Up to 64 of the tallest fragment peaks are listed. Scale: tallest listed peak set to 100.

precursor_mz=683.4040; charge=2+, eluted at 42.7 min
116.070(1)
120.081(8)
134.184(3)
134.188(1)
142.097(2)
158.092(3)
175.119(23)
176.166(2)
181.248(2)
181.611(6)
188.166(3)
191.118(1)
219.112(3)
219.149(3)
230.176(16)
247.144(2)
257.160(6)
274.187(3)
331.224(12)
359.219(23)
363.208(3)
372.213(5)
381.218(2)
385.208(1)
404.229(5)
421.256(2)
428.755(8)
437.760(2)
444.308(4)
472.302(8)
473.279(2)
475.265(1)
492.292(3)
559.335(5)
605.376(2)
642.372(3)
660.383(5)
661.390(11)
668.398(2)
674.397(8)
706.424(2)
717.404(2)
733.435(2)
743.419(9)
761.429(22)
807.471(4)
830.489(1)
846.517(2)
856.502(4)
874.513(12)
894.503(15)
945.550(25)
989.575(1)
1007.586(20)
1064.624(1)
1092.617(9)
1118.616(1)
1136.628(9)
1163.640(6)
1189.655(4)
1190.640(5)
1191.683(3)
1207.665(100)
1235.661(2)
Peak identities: 175.119 -> y1, 274.187 -> y2, 421.256 -> y3, 492.292 -> y4, 605.376 -> y5, 706.424 -> y6, 807.471 -> y7, 894.503 -> y8, 1007.586 -> y9, 359.219 -> b1, 472.302 -> b2, 559.335 -> b3, 660.383 -> b4, 761.429 -> b5, 874.513 -> b6, 945.550 -> b7, 1092.617 -> b8, 1191.683 -> b9, 158.092 -> y1-NH3, 257.160 -> y2-NH3, 404.229 -> y3-NH3, 475.265 -> y4-NH3, 989.575 -> y9-H2O, 642.372 -> b4-H2O, 743.419 -> b5-H2O, 856.502 -> b6-H2O, 444.308 -> a2, 846.517 -> a6, 1064.624 -> a8, 674.397 -> prec-H2O^2, 191.118 -> int(AF-CO), 219.112 -> int(AF), 219.149 -> int(FV-CO), 247.144 -> int(FV), 120.081 -> immonium F
Top hit: [TMT6plex]-EISTTIAFVR (99%)
Cleavages seen: 9 of 9; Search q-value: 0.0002; Protein: Pyruvate dehydrogenase E1 component (aceE, P0AFG9); Position in protein: 492-501; Organism: Escherichia coli; Neutral mass: 1364.793 Da; Stretches of unproven order: none

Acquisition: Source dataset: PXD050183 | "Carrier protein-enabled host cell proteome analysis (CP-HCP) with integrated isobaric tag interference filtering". Taxonomy: Escherichia coli. Recorded for this sample: strain: DH5-alpha; material: cell lysate digest; medium: LB broth. Digest: trypsin. Recorded with HCD fragmentation (instrument: Orbitrap Fusion).